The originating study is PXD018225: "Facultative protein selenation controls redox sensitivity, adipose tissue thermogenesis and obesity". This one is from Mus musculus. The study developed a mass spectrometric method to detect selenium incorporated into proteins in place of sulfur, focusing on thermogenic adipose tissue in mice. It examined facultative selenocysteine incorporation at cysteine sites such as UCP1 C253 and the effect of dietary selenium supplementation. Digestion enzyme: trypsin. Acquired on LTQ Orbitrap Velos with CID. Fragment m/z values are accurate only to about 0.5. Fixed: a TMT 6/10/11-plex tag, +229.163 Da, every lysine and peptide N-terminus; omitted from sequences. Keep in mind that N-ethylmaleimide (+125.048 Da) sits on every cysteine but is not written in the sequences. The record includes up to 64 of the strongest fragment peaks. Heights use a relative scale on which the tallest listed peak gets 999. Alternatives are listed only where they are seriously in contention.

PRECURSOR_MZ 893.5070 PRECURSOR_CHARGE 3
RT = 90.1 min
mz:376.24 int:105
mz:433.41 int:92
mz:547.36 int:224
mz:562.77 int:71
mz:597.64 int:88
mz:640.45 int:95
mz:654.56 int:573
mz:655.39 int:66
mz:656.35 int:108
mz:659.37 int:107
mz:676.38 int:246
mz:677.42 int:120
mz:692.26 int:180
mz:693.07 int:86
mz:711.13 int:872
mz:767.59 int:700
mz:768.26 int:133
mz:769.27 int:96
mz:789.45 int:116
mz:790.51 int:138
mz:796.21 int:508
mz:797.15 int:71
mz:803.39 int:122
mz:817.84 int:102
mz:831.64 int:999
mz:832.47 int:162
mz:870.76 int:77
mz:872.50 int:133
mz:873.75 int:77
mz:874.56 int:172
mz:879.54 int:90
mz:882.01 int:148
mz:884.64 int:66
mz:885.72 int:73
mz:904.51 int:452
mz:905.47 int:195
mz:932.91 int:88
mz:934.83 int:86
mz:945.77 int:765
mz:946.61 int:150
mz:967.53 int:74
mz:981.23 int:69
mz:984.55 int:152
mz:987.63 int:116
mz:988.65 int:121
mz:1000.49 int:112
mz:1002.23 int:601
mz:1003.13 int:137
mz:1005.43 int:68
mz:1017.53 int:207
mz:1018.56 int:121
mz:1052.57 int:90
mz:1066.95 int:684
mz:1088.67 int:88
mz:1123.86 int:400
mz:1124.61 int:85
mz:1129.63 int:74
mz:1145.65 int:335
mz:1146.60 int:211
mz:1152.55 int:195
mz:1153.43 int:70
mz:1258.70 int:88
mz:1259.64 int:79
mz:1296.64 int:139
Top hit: GHLDNISNNLLIGAIN(+0.98)IENGK, probability 95%
Modifications: deamidation on N16 | Formula: C111[13C]8H198N30[15N]2O37 | Precursor mass error: +7.0 ppm | Intensity explained: 69% | Bond coverage: 12 of 20 | Source protein: Aconitate hydratase, mitochondrial (Aco2, Q99KI0) | Position in protein: 608-628 | Taxon: Mus musculus | Precursor neutral mass: 2677.499 Da | Stretches of unproven order: G1-I6, S7-L10
Fragment assignments: 376.24 -> y1, 433.41 -> y2, 547.36 -> y3, 654.56 -> b10 2+, 659.37 -> y4-NH3, 676.38 -> y4, 677.42 -> y4 M+1, 711.13 -> b11 2+, 767.59 -> b12 2+, 789.45 -> y5, 796.21 -> b13 2+, 831.64 -> b14 2+, 879.54 -> b6, 904.51 -> y6, 905.47 -> y6 M+1, 945.77 -> b16 2+, 1002.23 -> b17 2+, 1017.53 -> y7, 1018.56 -> y7 M+1, 1052.57 -> a8, 1066.95 -> b18 2+, 1088.67 -> y8, 1123.86 -> b19 2+, 1145.65 -> y9, 1146.60 -> y9 M+1, 1258.70 -> y10, 1259.64 -> y10 M+1